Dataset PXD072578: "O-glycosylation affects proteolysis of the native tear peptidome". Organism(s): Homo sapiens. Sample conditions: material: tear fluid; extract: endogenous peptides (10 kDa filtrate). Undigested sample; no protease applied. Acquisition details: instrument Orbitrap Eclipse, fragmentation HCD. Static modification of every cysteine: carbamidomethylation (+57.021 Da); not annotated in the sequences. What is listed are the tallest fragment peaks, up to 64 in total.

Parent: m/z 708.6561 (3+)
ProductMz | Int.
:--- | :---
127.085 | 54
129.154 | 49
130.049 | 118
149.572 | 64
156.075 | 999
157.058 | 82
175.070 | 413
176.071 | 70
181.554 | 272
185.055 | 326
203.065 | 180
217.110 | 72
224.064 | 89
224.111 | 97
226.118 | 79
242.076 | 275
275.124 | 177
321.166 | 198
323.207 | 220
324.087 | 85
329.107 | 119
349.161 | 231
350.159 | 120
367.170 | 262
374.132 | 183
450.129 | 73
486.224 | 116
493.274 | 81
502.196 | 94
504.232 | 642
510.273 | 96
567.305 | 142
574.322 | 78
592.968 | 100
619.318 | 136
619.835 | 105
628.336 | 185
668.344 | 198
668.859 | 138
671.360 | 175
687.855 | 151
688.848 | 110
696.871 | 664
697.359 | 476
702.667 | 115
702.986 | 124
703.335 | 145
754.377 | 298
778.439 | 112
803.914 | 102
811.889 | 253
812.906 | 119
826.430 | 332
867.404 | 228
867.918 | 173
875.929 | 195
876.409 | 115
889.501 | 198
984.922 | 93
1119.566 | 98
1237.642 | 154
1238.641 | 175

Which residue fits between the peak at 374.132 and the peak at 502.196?
The two peaks differ by 128.064; this matches glutamine (Q), residue mass 128.059.

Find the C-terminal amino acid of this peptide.
Histidine, i.e. H.

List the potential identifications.
DSGNQDDGPQQRPPKPGGHH
Match confidence: 99%

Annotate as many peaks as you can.
156.075 (y1), 696.871 (y13 2+), 504.232 (y5), 175.070 (a2), 826.430 (y8), 185.055 (b2-H2O), 754.377 (y14 2+), 242.076 (b3-H2O), 811.889 (y15 2+), 349.161 (PGGH internal), 867.404 (y16-NH3 2+), 323.207 (PPK internal), 668.344 (y12 2+), 875.929 (y16 2+), 374.132 (b4), 203.065 (b2), 275.124 (y2-H2O), 1238.641 (y11), 702.986 (precursor-NH3 3+), 350.159 (y3), 702.667 (precursor-H2O 3+), 619.835 (y11 2+), 502.196 (b5), 226.118 (PQ internal), 176.071 (a2 isotope)

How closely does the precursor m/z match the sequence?
Compared with the calculated m/z (708.6582), the error amounts to -3.0 ppm.